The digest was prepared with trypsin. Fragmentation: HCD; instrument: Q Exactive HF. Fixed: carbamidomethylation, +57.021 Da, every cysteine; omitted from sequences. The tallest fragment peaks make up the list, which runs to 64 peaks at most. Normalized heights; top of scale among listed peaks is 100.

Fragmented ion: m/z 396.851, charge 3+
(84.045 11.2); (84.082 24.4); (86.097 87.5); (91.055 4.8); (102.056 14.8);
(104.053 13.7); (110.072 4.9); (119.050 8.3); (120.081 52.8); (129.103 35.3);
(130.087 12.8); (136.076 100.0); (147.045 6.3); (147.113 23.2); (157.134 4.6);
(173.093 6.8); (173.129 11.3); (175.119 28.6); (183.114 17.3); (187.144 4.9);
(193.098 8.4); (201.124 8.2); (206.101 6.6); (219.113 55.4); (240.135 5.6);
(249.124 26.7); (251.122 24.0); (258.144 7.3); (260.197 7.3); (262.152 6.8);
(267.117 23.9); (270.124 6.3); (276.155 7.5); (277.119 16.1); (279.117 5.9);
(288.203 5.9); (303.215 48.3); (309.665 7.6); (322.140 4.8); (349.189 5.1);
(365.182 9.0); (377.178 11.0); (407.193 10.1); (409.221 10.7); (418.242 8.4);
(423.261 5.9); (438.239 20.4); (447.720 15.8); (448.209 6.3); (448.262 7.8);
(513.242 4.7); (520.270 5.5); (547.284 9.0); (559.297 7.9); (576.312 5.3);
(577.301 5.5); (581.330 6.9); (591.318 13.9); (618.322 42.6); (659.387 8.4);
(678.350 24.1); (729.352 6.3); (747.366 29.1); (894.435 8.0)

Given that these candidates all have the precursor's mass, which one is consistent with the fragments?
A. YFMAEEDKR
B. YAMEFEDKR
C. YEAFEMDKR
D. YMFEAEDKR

D

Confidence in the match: 0.99
Interpreted peaks: 84.045 [imm. E-H2O], 84.082 [imm. K-NH3], 102.056 [imm. E], 104.053 [imm. M], 120.081 [imm. F], 136.076 [imm. Y], 175.119 [y1], 267.117 [a2], 303.215 [y2], 309.665 [y5++], 365.182 [y6-H2O++], 418.242 [y3], 447.720 [y7++], 513.242 [y8++], 547.284 [y4], 618.322 [y5], 729.352 [y6-H2O], 747.366 [y6], 894.435 [y7]